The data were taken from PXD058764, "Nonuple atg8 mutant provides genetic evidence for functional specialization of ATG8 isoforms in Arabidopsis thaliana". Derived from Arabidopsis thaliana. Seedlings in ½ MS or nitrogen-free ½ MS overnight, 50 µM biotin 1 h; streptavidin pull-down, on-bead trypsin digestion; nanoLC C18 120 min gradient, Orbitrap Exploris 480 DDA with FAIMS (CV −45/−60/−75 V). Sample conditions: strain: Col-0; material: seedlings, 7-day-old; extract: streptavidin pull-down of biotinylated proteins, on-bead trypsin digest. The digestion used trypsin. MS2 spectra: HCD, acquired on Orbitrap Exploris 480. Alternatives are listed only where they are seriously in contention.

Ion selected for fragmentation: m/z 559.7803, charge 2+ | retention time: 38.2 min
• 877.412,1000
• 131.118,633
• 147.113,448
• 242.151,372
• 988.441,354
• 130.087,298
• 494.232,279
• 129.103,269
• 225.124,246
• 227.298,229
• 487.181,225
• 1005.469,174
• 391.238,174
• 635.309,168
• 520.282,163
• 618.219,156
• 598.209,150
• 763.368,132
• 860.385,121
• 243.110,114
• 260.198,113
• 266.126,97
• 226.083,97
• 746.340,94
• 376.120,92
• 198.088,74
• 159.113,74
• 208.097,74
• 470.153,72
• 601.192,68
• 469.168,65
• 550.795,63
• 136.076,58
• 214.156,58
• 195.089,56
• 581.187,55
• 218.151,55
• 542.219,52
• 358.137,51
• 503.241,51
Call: IQNQDEMLK
ID confidence: possible, 50%
Close rivals: IQNQDEMIK, possible, 50%
Mass alone cannot separate the I and L versions.
Neutral mass: 1117.546 Da
Annotation (best match):
y1-H2O+ 129.103
y1-NH3+ 130.087
y1+ 147.113
a2+ 214.156
b2-NH3+ 225.124
b2+ 242.151
internal QN 243.110
y2+ 260.198
internal NQD 358.137
internal DEM 376.120
y3+ 391.238
internal NQDE 487.181
y8-H2O++ 494.232
y8++ 503.241
y4+ 520.282
y5+ 635.309
y6-NH3+ 746.340
y6+ 763.368
y7-NH3+ 860.385
y7+ 877.412
y8-NH3+ 988.441
y8+ 1005.469